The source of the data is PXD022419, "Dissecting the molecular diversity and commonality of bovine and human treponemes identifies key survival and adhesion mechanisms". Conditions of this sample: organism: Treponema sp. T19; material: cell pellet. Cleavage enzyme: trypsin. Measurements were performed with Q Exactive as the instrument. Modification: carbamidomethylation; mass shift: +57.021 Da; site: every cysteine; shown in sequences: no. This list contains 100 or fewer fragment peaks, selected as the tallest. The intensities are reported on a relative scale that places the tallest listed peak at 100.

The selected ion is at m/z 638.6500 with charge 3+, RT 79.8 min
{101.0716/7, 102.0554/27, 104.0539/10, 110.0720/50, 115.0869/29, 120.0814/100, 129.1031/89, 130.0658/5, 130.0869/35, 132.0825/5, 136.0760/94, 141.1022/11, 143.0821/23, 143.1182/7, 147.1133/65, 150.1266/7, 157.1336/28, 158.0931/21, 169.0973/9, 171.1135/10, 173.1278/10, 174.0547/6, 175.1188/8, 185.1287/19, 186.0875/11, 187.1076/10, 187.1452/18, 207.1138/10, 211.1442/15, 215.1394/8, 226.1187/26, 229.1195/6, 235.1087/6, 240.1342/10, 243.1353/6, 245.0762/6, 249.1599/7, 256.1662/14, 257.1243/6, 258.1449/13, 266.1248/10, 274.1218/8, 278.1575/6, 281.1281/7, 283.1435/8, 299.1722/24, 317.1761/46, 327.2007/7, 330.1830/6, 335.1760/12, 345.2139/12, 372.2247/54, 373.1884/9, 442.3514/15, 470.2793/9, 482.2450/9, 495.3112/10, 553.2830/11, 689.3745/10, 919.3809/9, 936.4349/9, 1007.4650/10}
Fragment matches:
147.1133  y1
278.1575  y2
335.1760  y3
482.2450  y4
553.2830  y5
143.0821  b2
256.1662  b3
327.2007  b4
129.1031  y1-18
130.0869  y1-17
115.0869  a2
102.0554  Imm-E
104.0539  Imm-M
120.0814  Imm-F
136.0760  Imm-Y
Ranked matches:
* AALAYCREPETVAFGMK	very strong
Mods: only the fixed ones
Molecular formula: C84H132N22O25S2
Precursor mass error: +5.5 ppm
Bond coverage: 8 of 16
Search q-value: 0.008
Source protein: AAA+ ATPase domain-containing protein (HMPREF9195_02261, A0AA87NSS3)
Neutral mass: 1912.928 Da